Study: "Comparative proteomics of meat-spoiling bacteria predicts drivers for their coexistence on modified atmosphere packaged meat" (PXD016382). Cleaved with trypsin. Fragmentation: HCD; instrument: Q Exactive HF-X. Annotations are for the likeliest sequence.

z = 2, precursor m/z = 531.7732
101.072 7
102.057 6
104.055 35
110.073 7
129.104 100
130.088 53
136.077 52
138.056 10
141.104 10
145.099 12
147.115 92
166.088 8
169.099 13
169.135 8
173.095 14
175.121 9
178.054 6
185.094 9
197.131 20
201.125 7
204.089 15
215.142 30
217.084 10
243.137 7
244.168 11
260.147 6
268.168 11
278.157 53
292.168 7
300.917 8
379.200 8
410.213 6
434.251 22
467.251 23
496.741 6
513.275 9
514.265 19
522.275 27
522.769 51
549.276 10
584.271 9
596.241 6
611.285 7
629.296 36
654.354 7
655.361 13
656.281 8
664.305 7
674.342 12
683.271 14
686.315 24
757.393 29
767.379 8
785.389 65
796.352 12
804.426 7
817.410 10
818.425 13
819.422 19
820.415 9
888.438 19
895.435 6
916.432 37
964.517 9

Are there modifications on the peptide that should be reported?
Yes, it carries deamidation on N5.

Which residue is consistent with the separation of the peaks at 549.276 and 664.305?
The match is aspartate (D): gap 115.029, residue mass 115.027.

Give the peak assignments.
y1 = 147.115, y2 = 278.157, y4 = 434.251, y5 = 549.276, y6 = 664.305, y7 = 820.415, y8++ = 467.251, b2 = 243.137, b4 = 514.265, b5 = 629.296, b6 = 686.315, b7 = 785.389, b8 = 916.432, y1-H2O = 129.104, y1-NH3 = 130.088, y2-H2O = 260.147, b5-H2O = 611.285, b7-H2O = 767.379, a1 = 102.057, a2 = 215.142, a7 = 757.393, a8 = 888.438, parent-H2O++ = 522.769, imm M = 104.055

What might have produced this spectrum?
ELRDN(deam)GVMK, probability 99%

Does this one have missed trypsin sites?
Missed cleavage count: 1; located after R3.

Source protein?
Carbamoyl phosphate synthase small chain (carA, A0ABS7V404, Leuconostoc gelidum), residues 120 to 128; the same sequence is also encoded elsewhere (other genes: 1).